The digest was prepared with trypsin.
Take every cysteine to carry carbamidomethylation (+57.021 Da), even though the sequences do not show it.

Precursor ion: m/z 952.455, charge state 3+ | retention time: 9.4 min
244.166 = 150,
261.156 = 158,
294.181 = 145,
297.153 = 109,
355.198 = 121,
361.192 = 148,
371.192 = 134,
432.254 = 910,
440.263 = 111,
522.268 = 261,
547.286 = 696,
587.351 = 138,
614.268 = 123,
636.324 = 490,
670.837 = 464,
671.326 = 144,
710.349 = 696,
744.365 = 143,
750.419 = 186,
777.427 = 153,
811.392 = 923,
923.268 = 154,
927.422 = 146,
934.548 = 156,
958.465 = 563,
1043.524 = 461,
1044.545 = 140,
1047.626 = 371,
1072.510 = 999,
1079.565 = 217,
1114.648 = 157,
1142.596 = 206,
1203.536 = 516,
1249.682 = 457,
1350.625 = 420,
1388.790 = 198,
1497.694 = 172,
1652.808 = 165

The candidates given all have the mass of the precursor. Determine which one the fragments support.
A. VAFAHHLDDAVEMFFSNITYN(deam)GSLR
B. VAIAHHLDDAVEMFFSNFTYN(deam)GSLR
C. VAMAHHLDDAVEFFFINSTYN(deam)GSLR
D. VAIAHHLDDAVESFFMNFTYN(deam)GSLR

D, VAIAHHLDDAVESFFMNFTYN(deam)GSLR. How many b and y ions match? 4 for A, 10 for B, 4 for C and 14 for D.

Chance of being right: 0.98
Marked peaks: {"y4": 432.254, "b10++": 522.268, "y5": 547.286, "b12++": 636.324, "b13-H2O++": 670.837, "y6": 710.349, "b14-H2O++": 744.365, "y7": 811.392, "y8": 958.465, "b10": 1043.524, "y9": 1072.510, "b11": 1142.596, "y10": 1203.536, "y11": 1350.625, "y12": 1497.694, "b15": 1652.808}